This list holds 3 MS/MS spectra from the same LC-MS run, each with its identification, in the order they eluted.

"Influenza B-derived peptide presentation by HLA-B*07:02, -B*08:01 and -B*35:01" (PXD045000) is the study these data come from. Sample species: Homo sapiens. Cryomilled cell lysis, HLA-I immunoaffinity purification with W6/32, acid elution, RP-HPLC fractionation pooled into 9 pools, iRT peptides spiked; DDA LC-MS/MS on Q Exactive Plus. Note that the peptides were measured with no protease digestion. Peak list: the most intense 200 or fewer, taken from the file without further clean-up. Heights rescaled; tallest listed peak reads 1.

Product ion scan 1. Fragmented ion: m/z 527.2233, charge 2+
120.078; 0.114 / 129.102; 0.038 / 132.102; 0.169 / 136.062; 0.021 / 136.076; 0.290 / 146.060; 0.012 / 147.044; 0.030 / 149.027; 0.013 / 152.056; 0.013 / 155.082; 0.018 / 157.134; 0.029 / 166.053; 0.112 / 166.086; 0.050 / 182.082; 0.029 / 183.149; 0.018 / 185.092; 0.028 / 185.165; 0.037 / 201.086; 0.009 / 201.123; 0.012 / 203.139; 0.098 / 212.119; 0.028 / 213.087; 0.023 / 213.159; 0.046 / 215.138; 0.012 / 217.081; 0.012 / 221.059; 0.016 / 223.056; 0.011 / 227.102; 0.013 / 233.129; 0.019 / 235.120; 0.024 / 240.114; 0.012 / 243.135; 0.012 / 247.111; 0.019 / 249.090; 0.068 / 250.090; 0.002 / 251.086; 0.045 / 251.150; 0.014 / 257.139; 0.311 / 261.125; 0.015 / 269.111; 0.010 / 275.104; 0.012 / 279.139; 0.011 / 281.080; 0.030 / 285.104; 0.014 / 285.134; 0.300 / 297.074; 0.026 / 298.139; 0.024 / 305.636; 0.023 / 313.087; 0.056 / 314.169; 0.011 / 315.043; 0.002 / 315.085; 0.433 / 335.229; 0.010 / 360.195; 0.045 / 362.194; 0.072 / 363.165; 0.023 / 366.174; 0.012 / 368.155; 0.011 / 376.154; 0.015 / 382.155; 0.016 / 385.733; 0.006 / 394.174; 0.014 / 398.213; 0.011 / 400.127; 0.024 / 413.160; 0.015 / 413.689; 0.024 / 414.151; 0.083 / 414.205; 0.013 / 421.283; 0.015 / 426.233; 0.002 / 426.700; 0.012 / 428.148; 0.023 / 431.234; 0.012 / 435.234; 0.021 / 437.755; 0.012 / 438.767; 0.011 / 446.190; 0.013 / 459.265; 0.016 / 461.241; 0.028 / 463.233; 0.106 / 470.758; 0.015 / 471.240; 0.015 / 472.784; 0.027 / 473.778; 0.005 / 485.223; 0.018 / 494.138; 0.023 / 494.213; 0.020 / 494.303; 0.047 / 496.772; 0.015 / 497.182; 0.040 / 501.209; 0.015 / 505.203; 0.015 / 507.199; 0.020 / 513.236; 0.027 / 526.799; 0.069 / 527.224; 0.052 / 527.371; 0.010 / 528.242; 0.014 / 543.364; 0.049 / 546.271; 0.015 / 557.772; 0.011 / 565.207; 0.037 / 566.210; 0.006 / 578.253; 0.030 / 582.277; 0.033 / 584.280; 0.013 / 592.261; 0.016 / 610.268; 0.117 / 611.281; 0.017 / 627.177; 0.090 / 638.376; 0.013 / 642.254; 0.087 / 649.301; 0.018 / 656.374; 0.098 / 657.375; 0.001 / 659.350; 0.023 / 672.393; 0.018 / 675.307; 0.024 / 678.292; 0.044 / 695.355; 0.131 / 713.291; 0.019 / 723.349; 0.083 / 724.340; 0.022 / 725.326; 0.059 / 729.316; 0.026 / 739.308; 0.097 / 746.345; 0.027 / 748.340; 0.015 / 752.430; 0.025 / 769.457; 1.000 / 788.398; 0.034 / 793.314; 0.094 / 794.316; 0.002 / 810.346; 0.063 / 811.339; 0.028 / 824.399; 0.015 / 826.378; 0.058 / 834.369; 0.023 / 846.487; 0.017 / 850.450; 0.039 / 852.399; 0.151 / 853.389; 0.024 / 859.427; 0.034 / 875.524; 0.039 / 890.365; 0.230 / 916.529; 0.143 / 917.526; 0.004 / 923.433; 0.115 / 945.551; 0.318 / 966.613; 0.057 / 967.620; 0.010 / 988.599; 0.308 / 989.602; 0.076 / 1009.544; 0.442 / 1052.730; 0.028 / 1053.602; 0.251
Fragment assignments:
  166.05 y1
  281.08 y2
  428.15 y3
  565.21 y4
  678.29 y5
  793.31 y6
  890.37 y7
  261.13 b2
  376.15 b3
  217.08 y2-CH4SO
  501.21 y4-CH4SO
  729.32 y6-CH4SO
  826.38 y7-CH4SO
  233.13 a2
  527.22 prec++
  120.08 F immonium
  136.08 Y immonium
  566.21 y4 iso1
  794.32 y6 iso1
Best hit: YPDIHFDM[+15.9949]
Match confidence: fairly high, 90%
Elemental formula: C48H64N10O15S
Backbone bonds with an ion: 7 of 7
Source protein: Zinc finger protein Helios (IKZF2, Q9UKS7)
Residues: 294-301

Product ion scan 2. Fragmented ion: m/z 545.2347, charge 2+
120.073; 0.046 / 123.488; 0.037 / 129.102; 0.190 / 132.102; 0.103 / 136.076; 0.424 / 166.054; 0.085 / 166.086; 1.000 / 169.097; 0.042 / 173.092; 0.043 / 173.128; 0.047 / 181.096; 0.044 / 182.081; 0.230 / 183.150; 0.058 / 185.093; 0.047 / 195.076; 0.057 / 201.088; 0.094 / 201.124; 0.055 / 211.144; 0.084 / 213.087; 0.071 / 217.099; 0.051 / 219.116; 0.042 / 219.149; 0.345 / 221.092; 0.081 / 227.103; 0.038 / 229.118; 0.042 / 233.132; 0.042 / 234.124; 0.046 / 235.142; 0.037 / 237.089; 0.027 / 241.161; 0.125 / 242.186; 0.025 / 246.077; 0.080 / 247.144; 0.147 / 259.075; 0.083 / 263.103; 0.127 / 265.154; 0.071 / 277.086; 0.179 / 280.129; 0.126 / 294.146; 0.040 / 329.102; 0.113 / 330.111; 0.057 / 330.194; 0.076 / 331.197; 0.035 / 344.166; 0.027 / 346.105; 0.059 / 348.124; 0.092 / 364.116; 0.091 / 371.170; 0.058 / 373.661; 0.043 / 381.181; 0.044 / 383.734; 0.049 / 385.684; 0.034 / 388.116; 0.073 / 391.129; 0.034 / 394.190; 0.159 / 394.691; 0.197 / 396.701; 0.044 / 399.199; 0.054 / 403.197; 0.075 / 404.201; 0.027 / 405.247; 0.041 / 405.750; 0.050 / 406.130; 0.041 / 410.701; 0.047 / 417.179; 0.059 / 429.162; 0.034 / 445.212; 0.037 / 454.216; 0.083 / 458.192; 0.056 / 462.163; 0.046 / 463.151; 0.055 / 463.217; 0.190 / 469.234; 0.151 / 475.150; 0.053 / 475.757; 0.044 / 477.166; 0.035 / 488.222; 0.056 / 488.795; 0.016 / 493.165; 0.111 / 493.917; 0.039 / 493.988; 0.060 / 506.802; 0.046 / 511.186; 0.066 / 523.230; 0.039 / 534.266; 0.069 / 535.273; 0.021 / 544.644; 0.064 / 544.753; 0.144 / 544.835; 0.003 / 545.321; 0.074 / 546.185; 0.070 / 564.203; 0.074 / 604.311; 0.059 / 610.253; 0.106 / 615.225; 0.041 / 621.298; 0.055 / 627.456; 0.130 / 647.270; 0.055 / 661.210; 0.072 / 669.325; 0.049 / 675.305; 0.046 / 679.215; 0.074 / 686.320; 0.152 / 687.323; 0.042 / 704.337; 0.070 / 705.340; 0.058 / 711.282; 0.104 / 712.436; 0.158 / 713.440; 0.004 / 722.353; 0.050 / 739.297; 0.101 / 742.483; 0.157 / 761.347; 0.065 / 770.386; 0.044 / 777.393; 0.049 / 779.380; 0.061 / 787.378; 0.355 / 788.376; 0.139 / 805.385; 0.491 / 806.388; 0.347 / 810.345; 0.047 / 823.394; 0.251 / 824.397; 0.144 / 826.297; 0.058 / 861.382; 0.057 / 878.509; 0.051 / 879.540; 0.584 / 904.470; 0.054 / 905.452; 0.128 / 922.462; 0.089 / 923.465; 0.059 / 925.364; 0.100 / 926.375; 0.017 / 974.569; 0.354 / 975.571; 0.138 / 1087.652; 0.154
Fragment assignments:
  166.09 y1
  280.13 y2
  247.14 b2
  463.22 b4
  610.25 b5
  739.30 b6
  263.10 y2-NH3
  826.30 y7-NH3
  445.21 b4-H2O
  219.15 a2
Best hit: VFSEM[+15.9949]EANF
Match confidence: high, 99%
Elemental formula: C48H68N10O17S
Backbone bonds with an ion: 6 of 8
Source protein: Acidic fibroblast growth factor intracellular-binding protein (FIBP, O43427)
Residues: 271-279

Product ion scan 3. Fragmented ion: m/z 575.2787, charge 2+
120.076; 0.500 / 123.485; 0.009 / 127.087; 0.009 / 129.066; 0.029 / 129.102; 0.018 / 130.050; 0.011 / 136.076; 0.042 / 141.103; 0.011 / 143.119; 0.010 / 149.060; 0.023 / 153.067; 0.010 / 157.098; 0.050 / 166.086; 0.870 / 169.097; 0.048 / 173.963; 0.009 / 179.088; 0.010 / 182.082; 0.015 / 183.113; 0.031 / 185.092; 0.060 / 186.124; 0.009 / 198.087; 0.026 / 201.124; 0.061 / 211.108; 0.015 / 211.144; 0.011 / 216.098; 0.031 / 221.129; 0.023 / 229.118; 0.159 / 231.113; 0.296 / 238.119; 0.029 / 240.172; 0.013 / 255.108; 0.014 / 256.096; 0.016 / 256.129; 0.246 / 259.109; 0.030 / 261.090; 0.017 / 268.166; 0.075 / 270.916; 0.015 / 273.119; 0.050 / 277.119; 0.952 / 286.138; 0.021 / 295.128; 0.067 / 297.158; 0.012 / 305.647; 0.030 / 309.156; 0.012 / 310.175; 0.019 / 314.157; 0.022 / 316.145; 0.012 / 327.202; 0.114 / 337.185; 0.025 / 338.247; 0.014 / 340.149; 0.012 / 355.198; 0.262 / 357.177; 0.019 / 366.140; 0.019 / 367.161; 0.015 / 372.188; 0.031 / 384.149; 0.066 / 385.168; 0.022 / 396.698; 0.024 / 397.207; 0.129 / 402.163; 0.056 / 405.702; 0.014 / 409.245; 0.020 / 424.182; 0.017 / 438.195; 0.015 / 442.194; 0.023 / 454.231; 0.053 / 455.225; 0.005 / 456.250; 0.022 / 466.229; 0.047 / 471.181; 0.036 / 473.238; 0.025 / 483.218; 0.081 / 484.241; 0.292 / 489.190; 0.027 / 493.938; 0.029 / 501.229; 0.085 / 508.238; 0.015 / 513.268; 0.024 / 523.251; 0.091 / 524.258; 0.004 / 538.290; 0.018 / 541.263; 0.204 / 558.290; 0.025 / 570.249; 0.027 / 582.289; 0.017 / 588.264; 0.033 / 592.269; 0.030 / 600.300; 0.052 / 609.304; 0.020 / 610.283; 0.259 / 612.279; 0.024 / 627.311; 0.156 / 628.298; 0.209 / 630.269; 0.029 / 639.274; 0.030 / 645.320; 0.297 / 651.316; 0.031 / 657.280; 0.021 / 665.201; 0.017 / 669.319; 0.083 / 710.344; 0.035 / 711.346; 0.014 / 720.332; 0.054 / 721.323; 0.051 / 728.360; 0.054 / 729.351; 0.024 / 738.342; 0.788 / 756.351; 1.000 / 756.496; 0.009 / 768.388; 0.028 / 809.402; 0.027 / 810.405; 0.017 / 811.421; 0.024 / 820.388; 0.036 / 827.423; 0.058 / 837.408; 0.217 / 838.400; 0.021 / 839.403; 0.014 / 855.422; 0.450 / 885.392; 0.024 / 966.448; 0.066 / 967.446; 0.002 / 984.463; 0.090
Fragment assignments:
  166.09 y1
  295.13 y2
  185.09 b2
  256.13 b3
  355.20 b4
  484.24 b5
  541.26 b6
  628.30 b7
  756.35 b8
  855.42 b9
  984.46 b10
  277.12 y2-H2O
  592.27 y5-NH3
  238.12 b3-H2O
  337.19 b4-H2O
  466.23 b5-H2O
  523.25 b6-H2O
  610.28 b7-H2O
  738.34 b8-H2O
  837.41 b9-H2O
  838.40 b9-NH3
  966.45 b10-H2O
  157.10 a2
  327.20 a4
  513.27 a6
  600.30 a7
  728.36 a8
  827.42 a9
  141.10 internal-PA-CO
  169.10 internal-PA
  198.09 internal-SQ-H2O
  201.12 internal-VE-CO
  211.11 internal-VE-H2O
  216.10 internal-SQ
  229.12 internal-VE
  255.11 internal-GSQ-H2O
  268.17 internal-PAV
  273.12 internal-GSQ
  286.14 internal-VEG
  357.18 internal-QVE
  372.19 internal-GSQV
  397.21 internal-PAVE
  402.16 internal-EGSQ
  454.23 internal-PAVEG
  524.26 b6-H2O iso1
  839.40 b9-NH3 iso1
  967.45 b10-H2O iso1
Best hit: SPAVEGSQVEF
Match confidence: high, 99%
Elemental formula: C50H76N12O19
Backbone bonds with an ion: 9 of 10
Source protein: B-cell receptor CD22 (CD22, P20273)
Residues: 341-351